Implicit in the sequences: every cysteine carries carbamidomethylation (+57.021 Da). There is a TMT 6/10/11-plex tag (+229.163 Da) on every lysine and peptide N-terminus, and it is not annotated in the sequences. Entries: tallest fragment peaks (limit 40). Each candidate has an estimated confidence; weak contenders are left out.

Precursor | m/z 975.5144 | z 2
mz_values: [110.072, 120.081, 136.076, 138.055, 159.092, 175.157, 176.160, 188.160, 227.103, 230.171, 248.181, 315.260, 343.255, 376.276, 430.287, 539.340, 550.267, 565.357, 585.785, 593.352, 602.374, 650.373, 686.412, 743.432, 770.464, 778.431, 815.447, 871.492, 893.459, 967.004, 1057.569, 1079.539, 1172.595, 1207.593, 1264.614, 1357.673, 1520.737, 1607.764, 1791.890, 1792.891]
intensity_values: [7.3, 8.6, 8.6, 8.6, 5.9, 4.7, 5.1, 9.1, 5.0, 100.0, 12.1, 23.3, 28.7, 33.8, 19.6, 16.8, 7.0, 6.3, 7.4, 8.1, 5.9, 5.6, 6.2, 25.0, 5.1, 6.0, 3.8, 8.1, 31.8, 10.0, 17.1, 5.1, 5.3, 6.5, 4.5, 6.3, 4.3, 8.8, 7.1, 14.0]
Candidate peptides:
1. ISYGQDWQGFYK: near certain
Calculated monoisotopic mass: 1949.0089 Da; Matched intensity: 80%; Protein: Beta-hexosaminidase (HEXB, A0A669DPT2); Protein positions: 444-455
Marked peaks:
mz,ion
120.081,imm. F
136.076,imm. Y
159.092,imm. W
230.171,whole tag
315.260,a1
343.255,b1
376.276,y1
430.287,b2
539.340,y2
565.357,a3
593.352,b3
650.373,b4
686.412,y3
743.432,y4
778.431,b5
871.492,y5
893.459,b6
967.004,precursor-NH3^2
1057.569,y6
1079.539,b7
1172.595,y7
1207.593,b8
1264.614,b9
1357.673,y9
1520.737,y10
1607.764,y11

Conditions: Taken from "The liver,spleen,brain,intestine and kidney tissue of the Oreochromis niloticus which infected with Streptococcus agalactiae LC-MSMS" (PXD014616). Species of origin: Oreochromis niloticus niloticus. Conditions of this sample: fraction: 5. Digestion enzyme: trypsin. Fragmentation was carried out by HCD, with Q Exactive as the instrument.